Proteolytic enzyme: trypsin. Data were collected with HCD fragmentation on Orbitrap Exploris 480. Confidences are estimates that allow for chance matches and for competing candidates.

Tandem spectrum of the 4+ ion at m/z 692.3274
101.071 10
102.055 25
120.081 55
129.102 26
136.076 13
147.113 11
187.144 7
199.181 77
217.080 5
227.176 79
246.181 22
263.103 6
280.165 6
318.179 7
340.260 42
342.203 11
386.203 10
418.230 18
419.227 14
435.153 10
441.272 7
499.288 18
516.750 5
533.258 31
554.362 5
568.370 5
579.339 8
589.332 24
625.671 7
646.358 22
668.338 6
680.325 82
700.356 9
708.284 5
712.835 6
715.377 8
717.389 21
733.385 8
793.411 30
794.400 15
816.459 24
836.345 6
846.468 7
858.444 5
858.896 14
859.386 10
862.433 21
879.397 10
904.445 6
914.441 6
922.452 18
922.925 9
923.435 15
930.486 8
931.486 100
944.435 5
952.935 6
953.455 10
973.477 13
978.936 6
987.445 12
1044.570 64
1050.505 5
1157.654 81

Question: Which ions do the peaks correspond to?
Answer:
147.113,y1
246.181,y2
418.230,y4
533.258,y5
680.325,y6
793.411,y7
922.452,y8
1050.505,y9
879.397,y15++
952.935,y16++
386.203,b4
499.288,b5
646.358,b6
733.385,b7
862.433,b8
712.835,b13++
858.896,b15++
922.925,b16++
987.445,b17++
129.102,y1-H2O
904.445,y8-H2O
516.750,y9-H2O++
715.377,b7-H2O
978.936,b17-NH3++
435.153,int(FDGD)
101.071,imm Q
102.055,imm E
120.081,imm F
136.076,imm Y

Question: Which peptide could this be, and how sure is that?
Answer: AAKDIFSEFDGKDYEQEIFDGDVK
Chance of being right: 0.99
Likely also present: LILIDVQGLTGNK (2+, m/z 692.42): b2 227.176, y3 318.179, b3 340.260, y4 419.227, b5 568.370, y6 589.332, y7 717.389, y8 816.459, y9 931.486, y10 1044.570, y11 1157.654